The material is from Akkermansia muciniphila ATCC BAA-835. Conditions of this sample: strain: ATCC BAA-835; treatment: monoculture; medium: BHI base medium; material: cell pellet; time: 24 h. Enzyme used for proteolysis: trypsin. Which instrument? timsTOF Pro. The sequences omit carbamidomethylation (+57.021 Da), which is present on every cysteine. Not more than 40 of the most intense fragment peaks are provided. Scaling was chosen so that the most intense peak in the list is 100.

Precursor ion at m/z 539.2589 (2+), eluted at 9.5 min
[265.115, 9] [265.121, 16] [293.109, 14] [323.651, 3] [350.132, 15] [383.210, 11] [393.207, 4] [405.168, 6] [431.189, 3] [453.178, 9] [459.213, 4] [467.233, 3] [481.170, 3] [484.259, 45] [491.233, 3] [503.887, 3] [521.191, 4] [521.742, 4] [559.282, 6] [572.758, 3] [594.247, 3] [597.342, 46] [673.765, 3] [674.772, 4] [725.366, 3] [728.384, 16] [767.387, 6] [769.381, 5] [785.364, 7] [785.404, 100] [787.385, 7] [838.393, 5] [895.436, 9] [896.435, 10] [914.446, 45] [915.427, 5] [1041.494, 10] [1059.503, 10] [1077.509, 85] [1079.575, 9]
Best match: YEGMITAHR
P(correct): 99%
Other candidates: n/a
PTMs: none
Monoisotopic mass: 1076.5073 Da
Precursor error: -3.8 ppm
Explained intensity: 77%
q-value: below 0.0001
Protein match: Glycosyl transferase family 51 (Amuc_2122, B2UPQ3)
Location: 455-463
Species: Akkermansia muciniphila
Assignments: 265.115 [a2] | 293.109 [b2] | 350.132 [b3] | 383.210 [y3] | 393.207 [y7^2+] | 453.178 [a4] | 467.233 [y4-NH3] | 481.170 [b4] | 484.259 [y4] | 594.247 [b5] | 597.342 [y5] | 728.384 [y6] | 767.387 [y7-H2O] | 785.404 [y7] | 896.435 [y8-H2O] | 914.446 [y8] | 1077.509 [prec]